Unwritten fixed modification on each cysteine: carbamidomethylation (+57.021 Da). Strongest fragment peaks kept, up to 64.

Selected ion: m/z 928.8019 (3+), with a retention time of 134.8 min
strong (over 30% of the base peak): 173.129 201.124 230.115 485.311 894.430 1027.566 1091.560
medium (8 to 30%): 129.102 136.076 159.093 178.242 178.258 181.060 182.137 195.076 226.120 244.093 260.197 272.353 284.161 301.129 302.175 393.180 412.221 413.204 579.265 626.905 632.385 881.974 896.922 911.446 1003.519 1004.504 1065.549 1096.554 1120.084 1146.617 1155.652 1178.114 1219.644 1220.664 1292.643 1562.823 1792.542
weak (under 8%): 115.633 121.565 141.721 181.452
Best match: TVTQYWNESLTELKPQM[Oxidation]SFPQLK
Conf.: 0.99
Modifications: oxidation on M17 | Monoisotopic mass: 2783.3840 Da | Explained intensity: 65% | Protein's organism: Caenorhabditis elegans | Precursor neutral mass: 2783.384 Da | Order taken from the database: T1-V2, Q4-Y5, N7-E8, S9-L10, T11-L13, P15-S18, P20-Q21, L22-K23
What each peak is:
129.102 → y1-H2O
136.076 → imm. Y
159.093 → imm. W
173.129 → a2
201.124 → b2
226.120 → int(PQ)
230.115 → int(TQ)
244.093 → int(NE)
260.197 → y2
284.161 → b3-H2O
301.129 → int(WN)
302.175 → b3
393.180 → int(TQY)
412.221 → b4-H2O
413.204 → b4-NH3
485.311 → y4
632.385 → y5
881.974 → y15^2
1003.519 → y17^2
1091.560 → y9
1096.554 → y18^2
1155.652 → y10-CH4SO
1219.644 → y10
1292.643 → y21^2
1562.823 → y13

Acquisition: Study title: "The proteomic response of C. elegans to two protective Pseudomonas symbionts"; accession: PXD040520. The biological source of the sample is Caenorhabditis elegans. Digestion was done with trypsin. Instrument used: Orbitrap Fusion Lumos. Fragmentation used: HCD.